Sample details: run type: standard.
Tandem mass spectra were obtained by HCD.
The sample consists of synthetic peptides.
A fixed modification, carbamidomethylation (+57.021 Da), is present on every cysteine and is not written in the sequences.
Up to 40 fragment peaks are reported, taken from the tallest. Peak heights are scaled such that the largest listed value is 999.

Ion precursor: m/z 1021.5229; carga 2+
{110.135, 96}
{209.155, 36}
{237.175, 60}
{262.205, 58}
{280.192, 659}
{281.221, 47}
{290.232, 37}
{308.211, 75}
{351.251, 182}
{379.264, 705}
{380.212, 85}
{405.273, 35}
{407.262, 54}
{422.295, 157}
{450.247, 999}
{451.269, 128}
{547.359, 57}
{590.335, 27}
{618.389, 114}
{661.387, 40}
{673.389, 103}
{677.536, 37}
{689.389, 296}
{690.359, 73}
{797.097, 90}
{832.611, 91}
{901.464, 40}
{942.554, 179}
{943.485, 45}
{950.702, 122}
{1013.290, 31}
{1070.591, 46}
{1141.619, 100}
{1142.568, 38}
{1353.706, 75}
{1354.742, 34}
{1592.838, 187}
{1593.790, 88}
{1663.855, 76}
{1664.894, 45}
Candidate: AAHVAPAAPDAGAPTAPAASATR (prob. 0.60)
Fragment assignments: 450.247 = b5 | 901.464 = b10 | 1663.855 = y19